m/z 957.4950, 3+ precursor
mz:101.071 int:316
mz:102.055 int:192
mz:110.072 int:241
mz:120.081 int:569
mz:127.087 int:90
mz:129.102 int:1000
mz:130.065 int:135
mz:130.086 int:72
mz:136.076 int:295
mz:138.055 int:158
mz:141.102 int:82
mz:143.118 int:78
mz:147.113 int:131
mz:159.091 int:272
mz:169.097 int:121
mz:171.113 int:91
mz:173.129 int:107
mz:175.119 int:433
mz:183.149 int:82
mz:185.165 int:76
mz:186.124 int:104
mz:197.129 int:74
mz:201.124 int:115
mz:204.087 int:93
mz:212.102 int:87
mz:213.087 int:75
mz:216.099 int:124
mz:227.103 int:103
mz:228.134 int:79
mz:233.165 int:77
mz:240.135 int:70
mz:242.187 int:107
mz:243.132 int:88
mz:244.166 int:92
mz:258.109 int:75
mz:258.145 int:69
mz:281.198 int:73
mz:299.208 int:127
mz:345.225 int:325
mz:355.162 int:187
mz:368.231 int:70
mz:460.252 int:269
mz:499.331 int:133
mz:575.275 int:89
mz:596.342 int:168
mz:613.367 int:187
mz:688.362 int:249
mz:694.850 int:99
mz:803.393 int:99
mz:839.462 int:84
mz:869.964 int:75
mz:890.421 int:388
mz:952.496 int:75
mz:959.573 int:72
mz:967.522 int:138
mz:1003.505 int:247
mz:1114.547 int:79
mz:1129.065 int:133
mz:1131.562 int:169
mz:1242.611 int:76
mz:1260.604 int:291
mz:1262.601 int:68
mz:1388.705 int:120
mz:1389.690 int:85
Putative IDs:
  KGISLNPEQWSQLKEQISDIDDAVR at M+1 [90%]
PTMs: none | Formula: C124H201N35O43 | Matched intensity: 63% | Bond coverage: 17 of 24 | Protein's organism: Homo sapiens | Observed mass: 2869.463 Da (M+1 peak) | Order not fixed by the main ion series: K1-G2, L5-N6, P7-E8, W10-L13, A23-V24
Peak labels:
101.07 → Imm-Q
102.06 → Imm-E
141.10 → b3-H2O++
143.12 → int GI-CO
159.09 → Imm-W
169.10 → b2-NH3
171.11 → int GI
173.13 → int IS-CO
175.12 → y1
186.12 → b2
201.12 → int IS
212.10 → int NP
216.10 → int SQ
227.10 → int PE
228.13 → int LN
240.14 → int KE-H2O
242.19 → int LK
258.11 → int EQ
258.15 → int KE
281.20 → b3-H2O
299.21 → b3
345.23 → y3
355.16 → int PEQ
368.23 → b4-H2O
460.25 → y4
575.28 → y5
596.34 → b6-NH3
613.37 → b6
688.36 → y6
694.85 → y12++
803.39 → y7
839.46 → b8
869.96 → b15++
890.42 → y8
967.52 → b9
1003.51 → y9
1114.55 → y10-NH3
1129.07 → y19++
1131.56 → y10
1242.61 → y21++
1260.60 → y11
1388.71 → y12

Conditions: Origin (species): Homo sapiens. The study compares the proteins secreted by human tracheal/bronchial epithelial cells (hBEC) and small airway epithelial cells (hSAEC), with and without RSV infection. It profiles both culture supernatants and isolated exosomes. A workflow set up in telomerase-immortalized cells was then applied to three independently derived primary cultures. The proteins underwent trypsin digestion. Spectra were acquired by HCD fragmentation.